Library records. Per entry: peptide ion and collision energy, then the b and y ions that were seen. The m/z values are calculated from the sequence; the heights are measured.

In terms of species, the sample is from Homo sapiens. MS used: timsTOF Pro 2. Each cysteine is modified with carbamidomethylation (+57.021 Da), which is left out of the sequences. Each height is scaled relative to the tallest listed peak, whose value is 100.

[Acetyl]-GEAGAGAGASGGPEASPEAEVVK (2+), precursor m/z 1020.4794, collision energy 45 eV
300.119/47 <b3>
357.140/39 <b4>
428.178/61 <b5>
485.199/100 <b6>
545.329/46 <y5>
556.236/90 <b7>
613.258/84 <b8>
684.295/96 <b9>
771.327/61 <b10>
771.425/52 <y7>
828.348/26 <b11>
858.457/52 <y8>
885.370/36 <b12>
929.494/50 <y9>
1058.536/61 <y10>
1155.589/71 <y11>
1182.502/23 <b15>
1212.611/23 <y12>
1269.534/27 <b16>
1269.632/28 <y13>
1356.664/61 <y14>
1427.701/40 <y15>
1484.723/24 <y16>
1555.760/54 <y17>
1612.781/48 <y18>

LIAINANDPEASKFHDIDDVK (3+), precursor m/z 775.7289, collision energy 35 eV
227.175/42 <b2>
246.181/44 <y2>
298.213/80 <b3>
411.297/12 <b4>
589.319/19 <y5>
596.377/29 <b6>
637.822/15 <y11++>
704.346/23 <y6>
750.870/23 <y13++>
808.384/46 <y14++>
825.446/7 <b8>
841.405/4 <y7>
865.405/41 <y15++>
900.924/38 <y16++>
957.945/100 <y17++>
988.473/35 <y8>
1014.487/76 <y18++>
1050.006/98 <y19++>
1051.542/32 <b10>
1106.548/34 <y20++>
1116.568/20 <y9>
1203.600/41 <y10>
1274.638/9 <y11>
1500.733/24 <y13>

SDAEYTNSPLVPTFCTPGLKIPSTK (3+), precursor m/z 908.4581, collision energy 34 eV
274.103/42 <b3>
403.146/31 <b4>
432.245/32 <y4>
470.795/77 <y9++>
566.209/64 <b5>
601.334/57 <y11++>
667.257/34 <b6>
773.919/100 <y14++>
781.300/48 <b7>
823.453/18 <y15++>
868.332/26 <b8>
928.521/25 <y17++>
940.583/50 <y9>
965.385/63 <b9>
972.037/49 <y18++>
1029.059/63 <y19++>
1078.469/12 <b10>
1079.583/32 <y20++>
1161.114/43 <y21++>
1177.537/27 <b11>
1225.635/56 <y22++>
1261.154/33 <y23++>

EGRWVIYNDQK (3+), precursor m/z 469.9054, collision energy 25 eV
343.172/40 <b3>
390.198/5 <y3>
504.241/52 <y4>
529.252/88 <b4>
611.322/41 <y9++>
628.320/79 <b5>
631.302/100 <b10++>
667.305/37 <y5>
741.404/49 <b6>
780.389/46 <y6>

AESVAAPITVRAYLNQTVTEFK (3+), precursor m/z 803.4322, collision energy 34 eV
387.187/69 <b4>
458.225/62 <b5>
483.748/7 <y8++>
524.271/66 <y4>
529.262/50 <b6>
583.830/32 <b12++>
621.822/88 <y10++>
626.314/73 <b7>
835.449/62 <y14++>
840.446/51 <b9>
852.446/57 <y7>
893.478/100 <b17++>
939.515/64 <b10>
940.517/67 <y16++>
966.489/51 <y8>
976.036/77 <y17++>
1011.555/68 <y18++>
1061.089/62 <y19++>
1104.605/89 <y20++>
1242.636/18 <y10>

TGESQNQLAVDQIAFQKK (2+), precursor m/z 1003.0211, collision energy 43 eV
745.311/59 <b7>
929.432/59 <b9>
977.541/100 <y8>
1076.610/75 <y9>
1260.731/65 <y11>

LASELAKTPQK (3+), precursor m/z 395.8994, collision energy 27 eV
336.706/100 <y6++>
372.224/67 <y3>
401.203/44 <b4>
473.272/93 <y4>
601.367/23 <y5>
672.404/66 <y6>
914.531/52 <y8>

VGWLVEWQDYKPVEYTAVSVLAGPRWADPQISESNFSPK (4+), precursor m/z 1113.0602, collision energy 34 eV
331.198/61 <y3>
555.329/100 <b5>
617.309/66 <y11++>
674.823/72 <y12++>
679.341/64 <y6>
702.851/44 <b11++>
800.912/76 <b13++>
803.381/6 <y14++>
808.384/49 <y7>
895.416/50 <y8>
929.958/69 <y16++>
958.469/69 <y17++>
993.987/6 <y18++>
1008.500/46 <y9>
1050.529/45 <y19++>
1082.541/73 <b18++>
1113.536/54 <b9>
1126.057/68 <b19++>
1143.579/65 <y21++>
1193.114/66 <y22++>
1232.133/68 <b21++>
1233.611/20 <y11>
1267.652/51 <b22++>
1279.156/93 <y24++>
1296.163/50 <b23++>
1360.688/6 <y25++>
1404.695/49 <b11>
1515.779/43 <b26++>
1608.811/30 <b28++>

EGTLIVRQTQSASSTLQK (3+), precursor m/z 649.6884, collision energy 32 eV
288.119/20 <b3>
401.203/9 <b4>
489.303/17 <y4>
514.287/5 <b5>
576.335/12 <y5>
589.804/26 <y11++>
663.367/34 <y6>
667.855/55 <y12++>
686.365/20 <b13++>
717.389/100 <y13++>
734.404/6 <y7>
773.931/32 <y14++>
821.436/32 <y8>
830.473/21 <y15++>
880.997/18 <y16++>
909.508/23 <y17++>
949.495/24 <y9>
998.563/16 <b9>

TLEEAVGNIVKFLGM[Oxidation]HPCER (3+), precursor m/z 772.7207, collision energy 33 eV
544.261/86 <b5>
643.330/34 <b6>
651.359/43 <b12++>
700.351/19 <b7>
808.905/41 <y13++>
809.929/29 <b15++>
837.416/43 <y14++>
878.459/39 <b16++>
886.950/100 <y15++>
1026.547/34 <b10>